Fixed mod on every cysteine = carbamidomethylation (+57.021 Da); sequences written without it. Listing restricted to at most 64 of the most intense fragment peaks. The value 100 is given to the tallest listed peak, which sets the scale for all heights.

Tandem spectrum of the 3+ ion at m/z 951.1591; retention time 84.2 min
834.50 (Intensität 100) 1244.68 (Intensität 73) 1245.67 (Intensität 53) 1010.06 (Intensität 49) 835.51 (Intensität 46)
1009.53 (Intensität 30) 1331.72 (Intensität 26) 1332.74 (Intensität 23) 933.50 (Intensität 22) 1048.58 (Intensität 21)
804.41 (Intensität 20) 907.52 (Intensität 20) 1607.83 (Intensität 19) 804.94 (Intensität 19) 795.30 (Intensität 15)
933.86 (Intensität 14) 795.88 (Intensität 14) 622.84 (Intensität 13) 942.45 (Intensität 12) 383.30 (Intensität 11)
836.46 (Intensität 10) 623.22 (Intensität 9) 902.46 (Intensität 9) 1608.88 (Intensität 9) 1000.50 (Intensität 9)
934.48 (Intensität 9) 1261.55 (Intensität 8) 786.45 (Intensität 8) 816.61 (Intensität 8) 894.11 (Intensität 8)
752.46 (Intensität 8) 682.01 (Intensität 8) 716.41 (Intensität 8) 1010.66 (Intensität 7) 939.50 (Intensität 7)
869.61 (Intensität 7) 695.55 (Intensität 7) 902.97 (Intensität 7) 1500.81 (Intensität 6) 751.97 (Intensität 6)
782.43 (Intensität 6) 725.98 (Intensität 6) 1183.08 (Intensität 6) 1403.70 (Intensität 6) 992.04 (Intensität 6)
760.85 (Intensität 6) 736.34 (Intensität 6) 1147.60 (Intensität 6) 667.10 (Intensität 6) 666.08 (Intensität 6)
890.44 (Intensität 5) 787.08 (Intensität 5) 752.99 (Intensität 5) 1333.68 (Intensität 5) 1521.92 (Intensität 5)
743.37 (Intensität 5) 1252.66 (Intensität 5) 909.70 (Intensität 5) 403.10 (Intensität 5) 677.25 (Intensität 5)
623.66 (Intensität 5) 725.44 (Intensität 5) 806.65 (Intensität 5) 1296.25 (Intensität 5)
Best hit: SSTPAIRPEPAAALSASPVDVPSTSLSSR [0.90]
Theoretical neutral mass: 2850.4723 Da; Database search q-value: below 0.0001; Protein match: Uncharacterized protein (AB1Y20_011355, A0AB34IQB1); Protein positions: 133-161; Species: Prymnesium parvum; Neutral mass: 2850.455 Da
Assigned peaks: 834.50: y8, 933.50: y9, 1048.58: y10, 1147.60: y11, 1244.68: y12, 622.84: y12²⁺, 1331.72: y13, 939.50: b9, 682.01: b14²⁺, 725.44: b15²⁺, 760.85: b16²⁺, 1607.83: b17, 804.41: b17²⁺, 902.46: b19²⁺, 1009.53: b21²⁺, 1252.66: b26²⁺, 716.41: b15-H2O²⁺, 751.97: b16-H2O²⁺, 1000.50: b21-H2O²⁺, 795.88: b17-H2O²⁺ or b17-NH3²⁺, 835.51: y8 iso1, 1245.67: y12 iso1, 1332.74: y13 iso1, 1608.88: b17 iso1

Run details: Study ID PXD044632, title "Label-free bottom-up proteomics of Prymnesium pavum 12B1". The sample analysed here came from Prymnesium parvum. Recorded for this sample: strain: 12B1; material: lyophilized cell pellet; extract: tryptic peptides (urea/SDS lysate). Digest: trypsin. Fragmentation by CID; spectra measured on Orbitrap Fusion. Low-resolution MS/MS; allow 0.5 m/z on fragment masses.